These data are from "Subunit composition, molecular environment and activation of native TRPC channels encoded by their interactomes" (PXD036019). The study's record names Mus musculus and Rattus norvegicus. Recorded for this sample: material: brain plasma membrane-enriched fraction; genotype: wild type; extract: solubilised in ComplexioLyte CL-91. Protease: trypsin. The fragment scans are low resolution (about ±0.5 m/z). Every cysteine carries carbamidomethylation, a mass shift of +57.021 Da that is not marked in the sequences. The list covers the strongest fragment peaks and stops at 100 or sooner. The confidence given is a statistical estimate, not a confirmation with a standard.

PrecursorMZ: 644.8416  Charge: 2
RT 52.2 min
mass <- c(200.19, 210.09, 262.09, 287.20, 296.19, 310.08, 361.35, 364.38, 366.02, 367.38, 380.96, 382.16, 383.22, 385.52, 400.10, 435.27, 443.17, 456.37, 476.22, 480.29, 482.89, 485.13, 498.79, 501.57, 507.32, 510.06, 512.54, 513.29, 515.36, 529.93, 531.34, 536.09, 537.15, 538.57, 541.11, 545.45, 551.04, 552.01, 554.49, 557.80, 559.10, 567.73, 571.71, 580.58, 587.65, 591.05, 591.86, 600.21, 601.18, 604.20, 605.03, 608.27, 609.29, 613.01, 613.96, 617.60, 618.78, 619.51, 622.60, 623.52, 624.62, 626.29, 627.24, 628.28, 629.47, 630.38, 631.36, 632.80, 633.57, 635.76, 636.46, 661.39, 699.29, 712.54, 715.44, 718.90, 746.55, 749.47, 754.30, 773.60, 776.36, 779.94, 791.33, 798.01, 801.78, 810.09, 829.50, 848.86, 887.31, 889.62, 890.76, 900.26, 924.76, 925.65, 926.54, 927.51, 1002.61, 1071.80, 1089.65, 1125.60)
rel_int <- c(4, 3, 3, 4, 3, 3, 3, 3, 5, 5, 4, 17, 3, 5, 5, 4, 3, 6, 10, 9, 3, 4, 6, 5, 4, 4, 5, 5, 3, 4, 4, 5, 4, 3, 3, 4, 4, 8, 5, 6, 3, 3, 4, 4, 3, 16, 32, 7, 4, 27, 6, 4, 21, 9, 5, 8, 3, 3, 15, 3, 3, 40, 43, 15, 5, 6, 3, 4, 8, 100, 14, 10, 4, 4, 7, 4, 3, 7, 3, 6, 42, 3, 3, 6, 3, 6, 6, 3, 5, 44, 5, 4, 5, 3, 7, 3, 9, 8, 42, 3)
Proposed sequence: AQSIIDANDTLK
Reliability: 0.99
Other candidates: -
Formula: C54H93N15O21
Theoretical neutral mass: 1287.6670 Da
Precursor error: +1.2 ppm
Bond coverage: 8 of 11
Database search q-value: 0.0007
Residues whose order the peaks leave open: A7-N8, T10-K12
Ions assigned: y3 +TLK at 361.35, y4 +D at 476.22, y6 +AN at 661.39, y7 +D at 776.36, y8 +I at 889.62, y9 +I at 1002.61, y10 +S at 1089.65, y11++ +Q at 609.29, b2 +AQ at 200.19, b3 +S at 287.20, b4-H2O at 382.16, b11-NH3 at 1125.60, parent-H2O++ at 635.76, y8 isotope at 890.76